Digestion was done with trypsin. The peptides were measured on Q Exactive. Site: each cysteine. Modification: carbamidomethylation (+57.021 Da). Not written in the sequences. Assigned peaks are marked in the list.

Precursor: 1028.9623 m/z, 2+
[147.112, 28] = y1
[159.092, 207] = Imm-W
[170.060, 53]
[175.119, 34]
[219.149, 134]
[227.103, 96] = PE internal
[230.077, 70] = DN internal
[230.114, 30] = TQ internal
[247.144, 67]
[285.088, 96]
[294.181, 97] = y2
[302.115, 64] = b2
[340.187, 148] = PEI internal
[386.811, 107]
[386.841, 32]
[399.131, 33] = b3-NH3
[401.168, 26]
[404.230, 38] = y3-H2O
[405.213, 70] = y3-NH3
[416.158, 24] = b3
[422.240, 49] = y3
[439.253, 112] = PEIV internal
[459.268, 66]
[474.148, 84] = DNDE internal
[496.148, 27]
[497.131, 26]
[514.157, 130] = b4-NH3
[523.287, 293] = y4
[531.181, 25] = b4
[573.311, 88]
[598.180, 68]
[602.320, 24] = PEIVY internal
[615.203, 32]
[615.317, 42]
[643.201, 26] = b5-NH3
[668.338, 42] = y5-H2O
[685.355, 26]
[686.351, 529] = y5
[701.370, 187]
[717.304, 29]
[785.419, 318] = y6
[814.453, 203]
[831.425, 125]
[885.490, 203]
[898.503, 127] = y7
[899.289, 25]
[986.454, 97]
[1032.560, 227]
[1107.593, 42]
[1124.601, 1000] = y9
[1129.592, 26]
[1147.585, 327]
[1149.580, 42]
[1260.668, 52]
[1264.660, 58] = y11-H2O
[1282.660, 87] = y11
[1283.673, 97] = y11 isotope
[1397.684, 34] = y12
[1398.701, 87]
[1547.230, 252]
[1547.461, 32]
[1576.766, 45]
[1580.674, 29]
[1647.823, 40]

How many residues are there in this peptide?
Number of residues: 17.

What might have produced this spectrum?
WDNDEDGTPEIVYTQFK, 0.99